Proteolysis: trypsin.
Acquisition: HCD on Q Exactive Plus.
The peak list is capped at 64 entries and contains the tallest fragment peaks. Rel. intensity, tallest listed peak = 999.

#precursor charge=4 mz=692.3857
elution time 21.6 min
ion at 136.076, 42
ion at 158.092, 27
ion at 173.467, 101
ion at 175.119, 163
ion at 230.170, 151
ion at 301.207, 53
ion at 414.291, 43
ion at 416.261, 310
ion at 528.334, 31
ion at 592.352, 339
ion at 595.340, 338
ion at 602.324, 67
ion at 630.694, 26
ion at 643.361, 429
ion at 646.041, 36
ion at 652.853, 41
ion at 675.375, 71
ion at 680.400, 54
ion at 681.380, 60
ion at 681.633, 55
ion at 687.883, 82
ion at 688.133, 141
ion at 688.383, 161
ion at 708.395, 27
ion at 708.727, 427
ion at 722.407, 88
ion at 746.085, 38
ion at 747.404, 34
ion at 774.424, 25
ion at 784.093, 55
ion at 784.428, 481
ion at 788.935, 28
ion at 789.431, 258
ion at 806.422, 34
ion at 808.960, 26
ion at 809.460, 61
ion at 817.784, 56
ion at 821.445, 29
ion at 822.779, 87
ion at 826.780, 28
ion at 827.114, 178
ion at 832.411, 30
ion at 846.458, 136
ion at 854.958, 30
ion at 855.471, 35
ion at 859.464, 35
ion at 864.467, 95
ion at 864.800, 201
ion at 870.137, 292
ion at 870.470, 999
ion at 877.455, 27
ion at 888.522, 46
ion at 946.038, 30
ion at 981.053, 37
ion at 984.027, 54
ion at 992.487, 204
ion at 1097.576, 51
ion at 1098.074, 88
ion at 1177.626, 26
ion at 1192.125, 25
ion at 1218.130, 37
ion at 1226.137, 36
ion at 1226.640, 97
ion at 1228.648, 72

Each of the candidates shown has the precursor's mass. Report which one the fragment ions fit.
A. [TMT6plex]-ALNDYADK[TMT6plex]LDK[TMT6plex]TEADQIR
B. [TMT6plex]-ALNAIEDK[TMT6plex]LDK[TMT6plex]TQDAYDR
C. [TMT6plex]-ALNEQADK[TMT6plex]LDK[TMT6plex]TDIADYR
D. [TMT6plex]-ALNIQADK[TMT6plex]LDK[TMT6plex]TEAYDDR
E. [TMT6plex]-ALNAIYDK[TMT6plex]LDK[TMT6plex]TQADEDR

Best fit: A
Series b and y, matched ions: 25 for A, 6 for B, 6 for C, 7 for D and 6 for E.

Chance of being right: 99%
Fragment assignments:
mz,ion
175.119,y1
416.261,y3
602.324,y5
832.411,y7
595.340,y8^2+
652.853,y9^2+
592.352,y11^3+
630.694,y12^3+
981.053,y13^2+
708.727,y14^3+
822.779,y17^3+
301.207,b1
414.291,b2
528.334,b3
643.361,b4
806.422,b5
877.455,b6
992.487,b7
675.375,b8^2+
789.431,b10^2+
722.407,b13^3+
746.085,b14^3+
784.428,b15^3+
827.114,b16^3+
864.800,b17^3+
158.092,y1-NH3
687.883,precursor-H2O^4+
688.133,precursor-NH3^4+
136.076,immonium Y
230.170,tag ion
688.383,precursor-NH3^4+ isotope